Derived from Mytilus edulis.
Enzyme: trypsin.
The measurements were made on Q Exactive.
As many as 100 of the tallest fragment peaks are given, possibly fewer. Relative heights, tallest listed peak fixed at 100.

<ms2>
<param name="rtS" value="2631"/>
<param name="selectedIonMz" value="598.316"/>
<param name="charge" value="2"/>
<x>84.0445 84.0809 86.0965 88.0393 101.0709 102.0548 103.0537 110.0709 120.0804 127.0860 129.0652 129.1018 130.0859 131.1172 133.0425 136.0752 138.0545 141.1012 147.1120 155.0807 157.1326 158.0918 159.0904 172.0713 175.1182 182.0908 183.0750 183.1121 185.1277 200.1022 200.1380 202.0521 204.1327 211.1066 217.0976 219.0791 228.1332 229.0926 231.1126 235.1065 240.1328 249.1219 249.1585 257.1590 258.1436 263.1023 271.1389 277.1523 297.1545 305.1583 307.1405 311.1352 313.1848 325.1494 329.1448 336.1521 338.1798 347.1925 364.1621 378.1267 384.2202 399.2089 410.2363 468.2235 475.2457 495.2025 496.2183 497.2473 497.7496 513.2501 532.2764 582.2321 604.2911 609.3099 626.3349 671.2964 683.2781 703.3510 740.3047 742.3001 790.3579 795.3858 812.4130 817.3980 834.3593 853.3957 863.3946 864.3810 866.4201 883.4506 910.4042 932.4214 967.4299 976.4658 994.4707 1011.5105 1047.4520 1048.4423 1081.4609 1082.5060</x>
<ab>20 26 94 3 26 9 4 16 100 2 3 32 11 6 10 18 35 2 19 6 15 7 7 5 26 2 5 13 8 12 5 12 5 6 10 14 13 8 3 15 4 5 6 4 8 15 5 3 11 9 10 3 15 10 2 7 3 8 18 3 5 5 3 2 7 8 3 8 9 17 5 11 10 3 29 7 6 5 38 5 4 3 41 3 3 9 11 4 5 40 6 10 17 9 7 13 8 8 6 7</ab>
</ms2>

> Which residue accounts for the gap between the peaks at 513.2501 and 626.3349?
The gap is 113.0848, which matches leucine or isoleucine (L/I), residue mass 113.0841.

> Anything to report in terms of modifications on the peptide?
None to report.

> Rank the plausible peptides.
{"LAQAWLNSHR": "90%"}

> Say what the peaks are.
84.0445 Imm-Q-NH3
86.0965 Imm-L/I
101.0709 Imm-Q
110.0709 Imm-H
157.1326 a(2)+
158.0918 y(1)-NH3+
159.0904 Imm-W
175.1182 y(1)+
185.1277 b(2)+
271.1389 int. AQA
305.1583 y(5)-NH3++
313.1848 b(3)+
384.2202 b(4)+
399.2089 y(3)+
497.2473 y(8)-H2O++
497.7496 y(8)-NH3++
513.2501 y(4)+
609.3099 y(5)-NH3+
626.3349 y(5)+
795.3858 y(6)-NH3+
812.4130 y(6)+
866.4201 y(7)-NH3+
883.4506 y(7)+
1011.5105 y(8)+

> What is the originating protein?
PAT complex subunit CCDC47 (MEDL_14961, A0A8S3QXI2), residues 22 to 31.

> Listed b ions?
b2, b3 and b4.

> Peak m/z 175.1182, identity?
Peak at m/z 175.1182, assigned y(1)+: the last residue (R), charge 1+.